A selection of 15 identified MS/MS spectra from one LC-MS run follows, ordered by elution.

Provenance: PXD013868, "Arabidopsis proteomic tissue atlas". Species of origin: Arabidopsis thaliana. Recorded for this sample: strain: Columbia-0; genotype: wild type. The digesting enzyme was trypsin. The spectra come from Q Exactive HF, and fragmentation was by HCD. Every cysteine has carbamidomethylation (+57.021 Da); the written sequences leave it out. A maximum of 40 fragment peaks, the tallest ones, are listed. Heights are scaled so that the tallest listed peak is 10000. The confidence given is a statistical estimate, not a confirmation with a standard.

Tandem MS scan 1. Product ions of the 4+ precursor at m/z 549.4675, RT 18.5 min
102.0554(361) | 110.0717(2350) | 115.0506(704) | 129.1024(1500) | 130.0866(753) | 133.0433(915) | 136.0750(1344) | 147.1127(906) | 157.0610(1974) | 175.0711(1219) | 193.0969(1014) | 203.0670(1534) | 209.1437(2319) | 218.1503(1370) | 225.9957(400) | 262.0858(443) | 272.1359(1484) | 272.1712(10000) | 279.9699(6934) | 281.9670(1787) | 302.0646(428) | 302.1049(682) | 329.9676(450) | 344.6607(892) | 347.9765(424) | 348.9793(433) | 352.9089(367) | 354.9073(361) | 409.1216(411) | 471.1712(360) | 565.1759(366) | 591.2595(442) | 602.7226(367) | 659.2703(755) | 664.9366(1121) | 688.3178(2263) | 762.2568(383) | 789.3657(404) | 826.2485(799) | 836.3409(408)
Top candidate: SDCNNSHHGHMETPDEEAK (0.90)
Matched peaks: {"110.0717": "H immonium", "688.3178": "y6", "203.0670": "b2", "129.1024": "y1-H2O", "218.1503": "y2", "175.0711": "a2", "664.9366": "y17 3+", "133.0433": "C(cam) immonium", "147.1127": "y1", "344.6607": "y6 2+", "130.0866": "y1-NH3", "591.2595": "y5", "789.3657": "y7", "102.0554": "E immonium", "471.1712": "internal PDEE"}

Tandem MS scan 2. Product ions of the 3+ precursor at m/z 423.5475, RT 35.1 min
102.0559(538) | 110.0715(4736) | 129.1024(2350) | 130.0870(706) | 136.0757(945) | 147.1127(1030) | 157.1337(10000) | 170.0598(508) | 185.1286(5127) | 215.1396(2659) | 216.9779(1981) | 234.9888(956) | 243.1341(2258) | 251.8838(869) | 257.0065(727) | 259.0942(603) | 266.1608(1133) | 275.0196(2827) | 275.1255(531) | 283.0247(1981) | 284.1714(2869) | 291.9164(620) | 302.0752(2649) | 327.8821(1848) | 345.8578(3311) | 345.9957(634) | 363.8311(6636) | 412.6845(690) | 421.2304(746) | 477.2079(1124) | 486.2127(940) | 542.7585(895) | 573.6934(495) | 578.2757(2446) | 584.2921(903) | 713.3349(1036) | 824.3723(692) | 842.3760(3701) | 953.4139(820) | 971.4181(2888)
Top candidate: IALEEEYHHK (0.99)
Matched peaks: {"157.1337": "a2", "185.1286": "b2", "110.0715": "H immonium", "842.3760": "y6", "971.4181": "y7", "284.1714": "y2", "215.1396": "internal LE-CO", "578.2757": "y9 2+", "129.1024": "y1-H2O", "243.1341": "internal LE", "266.1608": "y2-H2O", "477.2079": "y7-H2O 2+", "713.3349": "y5", "147.1127": "y1", "136.0757": "Y immonium", "486.2127": "y7 2+", "584.2921": "y4", "542.7585": "y8 2+", "953.4139": "y7-H2O", "421.2304": "y3", "130.0870": "y1-NH3", "824.3723": "y6-H2O", "412.6845": "y6-H2O 2+", "259.0942": "internal EE", "102.0559": "E immonium", "275.1255": "internal HH"}

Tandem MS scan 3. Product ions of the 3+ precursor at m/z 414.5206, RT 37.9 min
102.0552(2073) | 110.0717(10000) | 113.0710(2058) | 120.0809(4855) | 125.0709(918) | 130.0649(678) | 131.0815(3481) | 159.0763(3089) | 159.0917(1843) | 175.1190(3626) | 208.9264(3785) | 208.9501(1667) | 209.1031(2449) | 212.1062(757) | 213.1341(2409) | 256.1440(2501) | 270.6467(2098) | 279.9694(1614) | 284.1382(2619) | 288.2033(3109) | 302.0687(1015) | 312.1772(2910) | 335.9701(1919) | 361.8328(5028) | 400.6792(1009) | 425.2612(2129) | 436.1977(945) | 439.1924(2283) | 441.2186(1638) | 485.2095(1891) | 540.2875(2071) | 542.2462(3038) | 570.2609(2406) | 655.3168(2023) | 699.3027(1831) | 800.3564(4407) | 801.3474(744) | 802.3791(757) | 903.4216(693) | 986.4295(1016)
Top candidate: GTPWTEEEHR (0.90)
Matched peaks: {"110.0717": "H immonium", "361.8328": "y8 3+", "800.3564": "y6", "175.1190": "y1", "131.0815": "a2", "159.0763": "b2", "542.2462": "y8 2+", "312.1772": "y2", "284.1382": "internal PW", "256.1440": "internal PW-CO", "570.2609": "y4", "102.0552": "E immonium", "485.2095": "y7-NH3 2+", "159.0917": "W immonium", "699.3027": "y5", "441.2186": "y3", "986.4295": "y7", "400.6792": "y6 2+", "212.1062": "y3-H2O 2+", "801.3474": "b7"}
Probably co-isolated: HAETFDDHLR, charge 3, m/z 414.19; its peaks: b2 209.1031, y2 288.2033, y3 425.2612, b4 439.1924, y4 540.2875, y5 655.3168, y6 802.3791

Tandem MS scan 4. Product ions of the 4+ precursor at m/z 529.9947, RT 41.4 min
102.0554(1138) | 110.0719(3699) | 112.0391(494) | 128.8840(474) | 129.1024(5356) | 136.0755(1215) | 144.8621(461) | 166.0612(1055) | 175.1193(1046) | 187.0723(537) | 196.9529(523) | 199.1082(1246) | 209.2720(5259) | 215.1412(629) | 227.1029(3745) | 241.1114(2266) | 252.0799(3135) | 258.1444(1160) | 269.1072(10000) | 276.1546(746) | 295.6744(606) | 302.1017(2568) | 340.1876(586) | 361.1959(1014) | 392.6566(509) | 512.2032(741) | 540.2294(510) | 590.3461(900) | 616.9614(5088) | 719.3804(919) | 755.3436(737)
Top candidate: MHPEISKSEDDEETKWR (0.90)
Matched peaks: {"269.1072": "b2", "616.9614": "y15 3+", "227.1029": "internal PE", "110.0719": "H immonium", "241.1114": "a2", "199.1082": "internal PE-CO", "102.0554": "E immonium", "175.1193": "y1", "361.1959": "y2", "719.3804": "y5", "590.3461": "y4", "755.3436": "y12 2+", "295.6744": "y4 2+", "340.1876": "internal PEI"}

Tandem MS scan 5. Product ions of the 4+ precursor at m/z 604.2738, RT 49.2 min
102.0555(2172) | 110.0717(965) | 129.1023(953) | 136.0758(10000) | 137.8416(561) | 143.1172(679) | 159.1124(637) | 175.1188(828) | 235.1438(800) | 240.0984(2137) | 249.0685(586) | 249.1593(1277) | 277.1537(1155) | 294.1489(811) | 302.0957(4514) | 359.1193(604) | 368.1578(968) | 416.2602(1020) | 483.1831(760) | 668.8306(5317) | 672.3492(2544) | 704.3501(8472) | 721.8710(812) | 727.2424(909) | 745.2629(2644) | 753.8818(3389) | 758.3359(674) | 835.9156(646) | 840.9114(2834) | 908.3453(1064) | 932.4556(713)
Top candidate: EQQDDEYVASLQADRDKEM(ox)K (0.90)
Matched peaks: {"136.0758": "Y immonium", "704.3501": "y12 2+", "668.8306": "y11 2+", "753.8818": "y13 2+", "745.2629": "b6", "672.3492": "y12-CH4SO 2+", "102.0555": "a1", "240.0984": "b2-H2O", "368.1578": "b3-H2O", "129.1023": "y1-H2O", "294.1489": "y2", "483.1831": "b4-H2O", "359.1193": "internal QDD"}

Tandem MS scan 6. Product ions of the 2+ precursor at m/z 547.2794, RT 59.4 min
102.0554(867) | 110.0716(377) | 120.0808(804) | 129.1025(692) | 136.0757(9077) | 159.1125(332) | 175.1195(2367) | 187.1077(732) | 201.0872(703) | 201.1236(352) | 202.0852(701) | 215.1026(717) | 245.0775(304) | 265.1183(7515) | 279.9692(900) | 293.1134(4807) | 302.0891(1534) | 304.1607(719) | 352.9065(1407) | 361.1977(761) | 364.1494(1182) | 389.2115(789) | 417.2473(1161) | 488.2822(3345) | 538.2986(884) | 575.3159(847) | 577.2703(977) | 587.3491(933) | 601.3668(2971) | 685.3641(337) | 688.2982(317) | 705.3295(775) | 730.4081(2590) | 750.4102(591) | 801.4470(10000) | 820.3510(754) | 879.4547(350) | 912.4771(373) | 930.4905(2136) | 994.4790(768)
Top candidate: YEAELALER (0.99)
Matched peaks: {"801.4470": "y7", "136.0757": "Y immonium", "265.1183": "a2", "293.1134": "b2", "488.2822": "y4", "601.3668": "y5", "730.4081": "y6", "175.1195": "y1", "930.4905": "y8", "364.1494": "b3", "417.2473": "y3", "102.0554": "E immonium", "304.1607": "y2", "201.0872": "internal EA", "912.4771": "y8-H2O"}

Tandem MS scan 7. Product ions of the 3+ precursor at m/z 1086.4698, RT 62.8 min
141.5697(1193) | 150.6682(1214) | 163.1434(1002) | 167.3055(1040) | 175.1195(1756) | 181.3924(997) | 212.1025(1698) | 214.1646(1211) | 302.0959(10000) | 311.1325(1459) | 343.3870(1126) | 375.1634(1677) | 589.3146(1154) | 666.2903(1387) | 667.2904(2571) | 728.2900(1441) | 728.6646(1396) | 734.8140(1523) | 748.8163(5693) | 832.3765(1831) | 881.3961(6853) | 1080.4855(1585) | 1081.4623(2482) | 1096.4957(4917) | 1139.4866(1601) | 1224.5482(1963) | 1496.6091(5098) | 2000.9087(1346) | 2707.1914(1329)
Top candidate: (pyro)-QAQQQQHYGSHGYPNYYQSQTEM(ox)SLER (0.90)
Matched peaks: {"881.3961": "y7", "748.8163": "b13 2+", "1496.6091": "b13", "1096.4957": "y9", "667.2904": "b12 2+", "1081.4623": "b18 2+", "1224.5482": "y10", "832.3765": "b7", "175.1195": "y1", "212.1025": "internal PN", "375.1634": "internal YPN", "1139.4866": "b10", "1080.4855": "prec-H2O 3+", "311.1325": "b3", "666.2903": "internal PNYYQ"}

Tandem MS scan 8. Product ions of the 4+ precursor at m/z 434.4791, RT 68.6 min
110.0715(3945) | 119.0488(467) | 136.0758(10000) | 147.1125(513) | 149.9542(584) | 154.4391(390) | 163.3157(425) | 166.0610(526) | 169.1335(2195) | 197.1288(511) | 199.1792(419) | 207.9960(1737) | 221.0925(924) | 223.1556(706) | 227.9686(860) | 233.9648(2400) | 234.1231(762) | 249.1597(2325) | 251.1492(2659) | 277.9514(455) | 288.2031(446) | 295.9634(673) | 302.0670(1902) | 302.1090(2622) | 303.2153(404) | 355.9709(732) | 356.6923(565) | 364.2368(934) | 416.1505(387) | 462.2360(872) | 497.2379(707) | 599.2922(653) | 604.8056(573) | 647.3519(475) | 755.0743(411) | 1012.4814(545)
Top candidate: YLLHPVANDIHWEK (0.90)
Matched peaks: {"136.0758": "Y immonium", "110.0715": "H immonium", "251.1492": "internal LH", "249.1597": "a2", "169.1335": "internal PV-CO", "364.2368": "internal LLH", "462.2360": "y3", "497.2379": "internal PVAND", "223.1556": "internal LH-CO", "599.2922": "y4", "604.8056": "y10 2+", "356.6923": "y5 2+", "1012.4814": "y8", "147.1125": "y1", "197.1288": "internal PV"}

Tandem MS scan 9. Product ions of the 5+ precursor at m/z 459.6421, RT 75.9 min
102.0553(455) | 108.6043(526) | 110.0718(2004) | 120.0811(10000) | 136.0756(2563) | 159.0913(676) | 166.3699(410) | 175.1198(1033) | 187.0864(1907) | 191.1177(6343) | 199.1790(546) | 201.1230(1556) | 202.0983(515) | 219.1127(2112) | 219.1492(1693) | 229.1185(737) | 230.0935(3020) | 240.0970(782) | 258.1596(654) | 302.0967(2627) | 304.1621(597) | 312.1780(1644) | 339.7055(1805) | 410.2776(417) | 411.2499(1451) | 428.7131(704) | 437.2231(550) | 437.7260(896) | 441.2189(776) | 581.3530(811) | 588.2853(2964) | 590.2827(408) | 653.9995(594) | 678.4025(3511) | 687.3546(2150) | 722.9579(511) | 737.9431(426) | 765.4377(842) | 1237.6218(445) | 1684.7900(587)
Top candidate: AFVEQYYHILHQSPGLVHR (0.90)
Matched peaks: {"120.0811": "F immonium", "191.1177": "a2", "678.4025": "y6", "136.0756": "Y immonium", "219.1127": "b2", "110.0718": "H immonium", "339.7055": "y6 2+", "312.1780": "y2", "201.1230": "internal VE-CO", "411.2499": "y3", "175.1198": "y1", "765.4377": "y7", "581.3530": "y5", "229.1185": "internal VE", "102.0553": "E immonium"}

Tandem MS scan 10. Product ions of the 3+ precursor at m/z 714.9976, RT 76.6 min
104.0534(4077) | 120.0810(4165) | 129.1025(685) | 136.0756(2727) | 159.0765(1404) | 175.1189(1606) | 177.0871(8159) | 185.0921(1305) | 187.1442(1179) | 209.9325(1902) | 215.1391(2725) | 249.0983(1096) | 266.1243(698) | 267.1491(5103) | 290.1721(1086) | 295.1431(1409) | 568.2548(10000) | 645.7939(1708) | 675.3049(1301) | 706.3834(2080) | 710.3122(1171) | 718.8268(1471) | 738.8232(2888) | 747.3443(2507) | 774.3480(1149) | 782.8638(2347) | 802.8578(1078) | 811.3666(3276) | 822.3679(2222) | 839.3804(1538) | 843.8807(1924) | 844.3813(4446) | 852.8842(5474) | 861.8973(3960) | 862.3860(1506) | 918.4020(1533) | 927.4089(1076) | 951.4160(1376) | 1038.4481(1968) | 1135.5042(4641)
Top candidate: QHSLLHEIM(ox)SDEGAGTMITG (0.99)
Matched peaks: {"177.0871": "y2", "852.8842": "b16-H2O 2+", "104.0534": "M immonium", "861.8973": "b16 2+", "811.3666": "b15 2+", "738.8232": "b13-NH3 2+", "215.1391": "internal IT", "747.3443": "b13 2+", "782.8638": "b14 2+", "1038.4481": "y11", "645.7939": "b11-NH3 2+", "839.3804": "y16 2+", "918.4020": "b17-H2O 2+", "718.8268": "b12 2+", "159.0765": "y2-H2O", "951.4160": "y10", "187.1442": "internal IT-CO", "710.3122": "b12-NH3 2+", "774.3480": "b14-NH3 2+", "249.0983": "b2-NH3", "290.1721": "y3", "802.8578": "b15-NH3 2+", "927.4089": "b17 2+", "266.1243": "b2"}

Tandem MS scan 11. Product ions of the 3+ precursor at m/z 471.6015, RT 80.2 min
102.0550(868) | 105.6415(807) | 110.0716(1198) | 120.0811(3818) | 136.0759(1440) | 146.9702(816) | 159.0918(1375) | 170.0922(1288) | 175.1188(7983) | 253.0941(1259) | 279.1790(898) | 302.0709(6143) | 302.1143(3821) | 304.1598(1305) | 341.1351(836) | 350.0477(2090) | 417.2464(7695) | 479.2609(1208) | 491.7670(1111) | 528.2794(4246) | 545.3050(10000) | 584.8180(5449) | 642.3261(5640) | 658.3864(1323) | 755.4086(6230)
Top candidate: LLHDYLLQIER (0.99)
Matched peaks: {"545.3050": "y4", "175.1188": "y1", "417.2464": "y3", "755.4086": "b6", "642.3261": "b5", "528.2794": "y4-NH3", "136.0759": "Y immonium", "658.3864": "y5", "304.1598": "y2", "253.0941": "internal HD", "479.2609": "b4", "110.0716": "H immonium", "102.0550": "E immonium"}

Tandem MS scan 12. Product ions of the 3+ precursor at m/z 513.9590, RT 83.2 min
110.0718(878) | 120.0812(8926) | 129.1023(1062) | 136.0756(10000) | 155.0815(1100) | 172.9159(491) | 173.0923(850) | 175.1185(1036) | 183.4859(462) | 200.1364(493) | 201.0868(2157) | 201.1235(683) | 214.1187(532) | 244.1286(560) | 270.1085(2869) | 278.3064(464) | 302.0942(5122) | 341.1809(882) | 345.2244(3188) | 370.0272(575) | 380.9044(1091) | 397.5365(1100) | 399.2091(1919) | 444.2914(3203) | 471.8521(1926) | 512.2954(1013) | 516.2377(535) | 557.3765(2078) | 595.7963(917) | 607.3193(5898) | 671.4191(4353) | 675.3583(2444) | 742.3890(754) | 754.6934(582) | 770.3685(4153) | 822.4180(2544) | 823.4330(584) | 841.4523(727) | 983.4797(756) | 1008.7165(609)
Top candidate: RSSLYYVNLVGIR (0.99)
Matched peaks: {"136.0756": "Y immonium", "607.3193": "b5", "671.4191": "y6", "444.2914": "y4", "345.2244": "y3", "557.3765": "y5", "175.1185": "y1", "201.1235": "internal SL", "214.1187": "b4-NH3 2+"}

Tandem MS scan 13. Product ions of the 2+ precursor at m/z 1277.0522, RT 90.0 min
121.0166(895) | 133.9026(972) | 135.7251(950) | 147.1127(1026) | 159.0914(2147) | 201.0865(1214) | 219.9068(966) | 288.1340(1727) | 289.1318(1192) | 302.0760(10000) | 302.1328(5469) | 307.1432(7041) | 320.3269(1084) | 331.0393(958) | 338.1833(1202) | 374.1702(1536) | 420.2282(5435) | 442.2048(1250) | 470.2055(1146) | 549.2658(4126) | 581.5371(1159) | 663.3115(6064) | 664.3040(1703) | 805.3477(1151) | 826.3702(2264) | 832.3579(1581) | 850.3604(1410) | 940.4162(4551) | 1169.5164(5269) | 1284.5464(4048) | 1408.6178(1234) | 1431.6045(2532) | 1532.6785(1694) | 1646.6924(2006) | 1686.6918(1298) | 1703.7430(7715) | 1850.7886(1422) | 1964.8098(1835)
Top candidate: AETWTNFGNTFDTQNYNELCK (0.99)
Matched peaks: {"1703.7430": "y14", "307.1432": "y2", "663.3115": "y5", "302.1328": "b3", "420.2282": "y3", "1169.5164": "y9", "940.4162": "y7", "549.2658": "y4", "1284.5464": "y10", "1431.6045": "y11", "826.3702": "y6", "159.0914": "W immonium", "1646.6924": "y13", "1964.8098": "y16", "288.1340": "internal TW", "1532.6785": "y12", "832.3579": "b7-H2O", "1850.7886": "y15", "850.3604": "b7", "1686.6918": "y14-NH3", "201.0865": "b2", "289.1318": "y2-H2O", "470.2055": "b4-H2O", "147.1127": "y1"}

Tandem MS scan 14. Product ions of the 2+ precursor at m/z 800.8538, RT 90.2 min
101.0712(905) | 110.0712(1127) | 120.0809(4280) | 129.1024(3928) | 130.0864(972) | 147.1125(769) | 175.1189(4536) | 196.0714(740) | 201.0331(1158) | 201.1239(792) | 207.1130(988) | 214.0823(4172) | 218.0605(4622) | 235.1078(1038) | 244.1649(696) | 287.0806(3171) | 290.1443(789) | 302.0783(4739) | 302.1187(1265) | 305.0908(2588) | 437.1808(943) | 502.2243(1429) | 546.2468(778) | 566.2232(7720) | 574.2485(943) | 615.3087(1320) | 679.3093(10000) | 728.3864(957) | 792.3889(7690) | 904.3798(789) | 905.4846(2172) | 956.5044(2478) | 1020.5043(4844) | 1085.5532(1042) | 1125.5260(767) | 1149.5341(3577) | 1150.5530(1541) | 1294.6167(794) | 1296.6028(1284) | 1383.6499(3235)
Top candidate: GCSFEDLLIEM(ox)DR (0.99)
Matched peaks: {"679.3093": "y5", "566.2232": "y4", "792.3889": "y6", "1020.5043": "y8", "218.0605": "b2", "175.1189": "y1", "120.0809": "F immonium", "1149.5341": "y9", "1383.6499": "y11", "287.0806": "b3-H2O", "305.0908": "b3", "956.5044": "y8-CH4SO", "905.4846": "y7", "502.2243": "y4-CH4SO", "615.3087": "y5-CH4SO", "1296.6028": "y10", "1085.5532": "y9-CH4SO", "235.1078": "internal SF", "207.1130": "internal SF-CO", "437.1808": "y3", "290.1443": "y2", "904.3798": "b8-H2O"}

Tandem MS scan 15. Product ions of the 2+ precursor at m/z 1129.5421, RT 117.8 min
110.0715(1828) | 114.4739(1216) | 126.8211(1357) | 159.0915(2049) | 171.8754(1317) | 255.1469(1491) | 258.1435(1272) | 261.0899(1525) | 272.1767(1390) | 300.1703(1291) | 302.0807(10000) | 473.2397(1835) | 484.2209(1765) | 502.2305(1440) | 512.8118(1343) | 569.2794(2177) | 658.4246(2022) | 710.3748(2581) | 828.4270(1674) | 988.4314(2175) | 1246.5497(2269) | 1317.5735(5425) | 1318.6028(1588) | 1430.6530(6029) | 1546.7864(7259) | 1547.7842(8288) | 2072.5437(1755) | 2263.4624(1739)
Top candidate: WLDSINVIAEESQGFFM(ox)QK (0.90)
Matched peaks: {"1430.6530": "y12", "1317.5735": "y11", "1246.5497": "y10", "569.2794": "y4", "159.0915": "W immonium", "484.2209": "b4-H2O", "828.4270": "b7", "502.2305": "b4", "272.1767": "a2", "300.1703": "b2", "258.1435": "y2-NH3"}